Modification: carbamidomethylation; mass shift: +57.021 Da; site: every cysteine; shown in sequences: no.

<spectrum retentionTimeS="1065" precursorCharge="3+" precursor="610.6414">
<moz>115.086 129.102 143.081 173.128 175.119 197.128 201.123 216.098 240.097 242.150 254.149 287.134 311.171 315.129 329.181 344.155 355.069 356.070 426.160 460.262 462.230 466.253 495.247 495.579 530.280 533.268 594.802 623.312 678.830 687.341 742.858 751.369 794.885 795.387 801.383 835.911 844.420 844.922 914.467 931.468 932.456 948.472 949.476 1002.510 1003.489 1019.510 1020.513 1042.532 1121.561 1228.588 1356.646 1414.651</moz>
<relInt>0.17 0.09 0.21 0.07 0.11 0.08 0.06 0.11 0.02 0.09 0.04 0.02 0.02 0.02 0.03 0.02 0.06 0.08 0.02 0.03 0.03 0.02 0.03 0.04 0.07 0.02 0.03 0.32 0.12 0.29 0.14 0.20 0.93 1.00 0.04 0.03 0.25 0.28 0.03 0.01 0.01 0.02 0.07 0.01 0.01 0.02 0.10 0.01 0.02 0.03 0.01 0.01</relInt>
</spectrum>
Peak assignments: 115.086 a2, 143.081 b2, 175.119 y1, 216.098 internal SQ, 242.150 b3, 287.134 y2-NH3, 311.171 b4-H2O, 315.129 internal QGE, 329.181 b4, 344.155 internal SQQ, 460.262 y3, 466.253 y7^2, 530.280 y8^2, 594.802 y9^2, 623.312 y10^2, 678.830 y11-NH3^2, 687.341 y11^2, 742.858 y12-NH3^2, 751.369 y12^2, 794.885 y13^2, 795.387 y13^2 13C, 801.383 y6-NH3, 835.911 y14-NH3^2, 844.420 y14^2, 844.922 y14^2 13C, 914.467 y7-NH3, 1042.532 y8-NH3, 1228.588 y10-NH3, 1356.646 y11-NH3
Hits:
#1 AAVSQQGEQLQTERER (0.99)
Calculated monoisotopic mass: 1828.9028 Da
Share of listed intensity explained: 83%
Cleavages seen: 10 of 15
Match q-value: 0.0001
Protein's organism: Homo sapiens
Observed mass: 1828.902 Da
Stretches of unproven order: L10-E13, R14-E15

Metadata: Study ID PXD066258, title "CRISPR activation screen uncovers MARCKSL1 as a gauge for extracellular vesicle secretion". The specimen is from Homo sapiens. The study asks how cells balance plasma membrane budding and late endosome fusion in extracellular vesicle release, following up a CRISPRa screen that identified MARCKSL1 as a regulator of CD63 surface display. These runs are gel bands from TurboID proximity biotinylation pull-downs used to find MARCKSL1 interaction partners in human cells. Proteins were subjected to digestion with trypsin. The experiment used HCD for fragmentation.